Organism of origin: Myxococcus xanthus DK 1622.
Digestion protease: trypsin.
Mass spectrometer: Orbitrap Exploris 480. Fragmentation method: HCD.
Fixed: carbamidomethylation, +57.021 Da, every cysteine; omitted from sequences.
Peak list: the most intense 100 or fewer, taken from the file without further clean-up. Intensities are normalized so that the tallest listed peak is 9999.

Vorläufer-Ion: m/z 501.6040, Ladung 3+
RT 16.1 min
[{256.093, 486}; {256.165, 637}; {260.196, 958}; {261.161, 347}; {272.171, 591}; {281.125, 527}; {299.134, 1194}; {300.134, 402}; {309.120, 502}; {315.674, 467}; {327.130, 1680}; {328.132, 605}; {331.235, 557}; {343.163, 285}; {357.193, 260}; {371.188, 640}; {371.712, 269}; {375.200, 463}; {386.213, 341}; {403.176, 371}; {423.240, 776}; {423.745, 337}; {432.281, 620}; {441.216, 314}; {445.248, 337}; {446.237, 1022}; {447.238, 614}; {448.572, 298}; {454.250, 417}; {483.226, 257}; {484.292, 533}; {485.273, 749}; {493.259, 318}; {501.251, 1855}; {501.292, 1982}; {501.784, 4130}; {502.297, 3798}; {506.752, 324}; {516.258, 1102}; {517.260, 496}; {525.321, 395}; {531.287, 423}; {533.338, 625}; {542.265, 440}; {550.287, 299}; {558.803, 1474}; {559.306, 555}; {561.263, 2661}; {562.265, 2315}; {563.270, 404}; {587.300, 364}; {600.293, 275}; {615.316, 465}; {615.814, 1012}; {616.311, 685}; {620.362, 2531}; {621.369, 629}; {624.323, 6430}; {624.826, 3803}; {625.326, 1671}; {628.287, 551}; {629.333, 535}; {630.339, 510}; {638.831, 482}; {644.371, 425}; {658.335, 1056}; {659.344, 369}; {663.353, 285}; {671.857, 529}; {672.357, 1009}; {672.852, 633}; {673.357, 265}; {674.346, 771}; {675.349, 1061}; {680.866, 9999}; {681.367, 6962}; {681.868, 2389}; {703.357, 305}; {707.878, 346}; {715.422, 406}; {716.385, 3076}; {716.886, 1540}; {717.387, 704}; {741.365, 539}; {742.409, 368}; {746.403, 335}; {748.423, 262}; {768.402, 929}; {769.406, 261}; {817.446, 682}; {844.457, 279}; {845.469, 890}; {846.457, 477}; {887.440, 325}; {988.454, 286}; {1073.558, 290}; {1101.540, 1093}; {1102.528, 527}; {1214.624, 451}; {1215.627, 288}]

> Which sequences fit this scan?
AALMRDPQSTTALK
Probability correct: 0.99
Also possible: -

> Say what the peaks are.
680.866,y12^2
681.367,y12^2 13C
624.323,y11^2
624.826,y11^2 13C
716.385,y13^2
620.362,y6
681.868,y12^2 13C2
625.326,y11^2 13C2
716.886,y13^2 13C
558.803,y10^2
516.258,LMRD internal
658.335,b6
615.814,y11-17^2
672.357,y12-17^2
260.196,y2
845.469,y8
423.240,y8^2
717.387,y13^2 13C2
616.311,y11-17^2 13C
256.165,b3
621.369,y6 13C
432.281,y4
331.235,y3
559.306,y10^2 13C
671.857,y12-18^2
630.339,a6
517.260,LMRD internal 13C
615.316,y11-18^2
454.250,y12^3
403.176,MRD internal
659.344,b6 13C
707.878,y13-17^2
423.745,y8^2 13C
550.287,y10-17^2
748.423,y7